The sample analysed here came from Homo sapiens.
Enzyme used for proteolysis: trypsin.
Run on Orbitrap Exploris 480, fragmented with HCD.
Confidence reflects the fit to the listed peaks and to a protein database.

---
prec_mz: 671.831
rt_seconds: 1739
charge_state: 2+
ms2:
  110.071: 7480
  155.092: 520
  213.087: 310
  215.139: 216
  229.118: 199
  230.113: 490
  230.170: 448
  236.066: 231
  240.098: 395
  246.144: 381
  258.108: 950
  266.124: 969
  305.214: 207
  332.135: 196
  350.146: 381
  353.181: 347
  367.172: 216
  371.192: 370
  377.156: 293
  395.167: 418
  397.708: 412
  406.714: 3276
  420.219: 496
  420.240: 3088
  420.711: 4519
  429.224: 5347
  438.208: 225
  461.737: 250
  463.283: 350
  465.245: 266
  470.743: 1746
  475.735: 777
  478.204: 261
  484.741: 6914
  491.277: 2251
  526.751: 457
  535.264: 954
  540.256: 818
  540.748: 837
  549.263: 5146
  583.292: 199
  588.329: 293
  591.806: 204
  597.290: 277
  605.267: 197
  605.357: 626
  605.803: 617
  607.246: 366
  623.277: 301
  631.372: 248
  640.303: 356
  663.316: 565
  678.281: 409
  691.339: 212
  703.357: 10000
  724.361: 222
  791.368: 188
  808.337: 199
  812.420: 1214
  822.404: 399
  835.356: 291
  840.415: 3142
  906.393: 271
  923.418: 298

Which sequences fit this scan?
[TMTpro]-DAPDHQELN
Probability correct: 99%

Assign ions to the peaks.
246.14 y2+, 640.30 y5+, 923.42 y8+, 420.24 b1+, 491.28 b2+, 588.33 b3+, 703.36 b4+, 840.42 b5+, 420.71 b5++, 484.74 b6++, 549.26 b7++, 605.80 b8++, 229.12 y2-NH3+, 623.28 y5-NH3+, 835.36 y7-NH3+, 906.39 y8-NH3+, 822.40 b5-H2O+, 475.74 b6-H2O++, 540.26 b7-H2O++, 540.75 b7-NH3++, 597.29 b8-NH3++, 463.28 a2+, 812.42 a5+, 663.32 p-NH3++, 213.09 int. PD, 230.11 int. QE-CO, 240.10 int. QE-H2O, 258.11 int. QE, 266.12 int. HQ, 350.15 int. PDH, 353.18 int. QEL-H2O, 371.19 int. QEL, 377.16 int. HQE-H2O, 395.17 int. HQE, 478.20 int. PDHQ, 607.25 int. PDHQE, 110.07 immonium H, 305.21 intact tag

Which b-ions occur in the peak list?
b1, b2, b3, b4, b5, b6, b7 and b8.

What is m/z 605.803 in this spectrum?
The ion b8++ accounts for m/z 605.803: the first 8 residues (DAPDHQEL), charge 2+.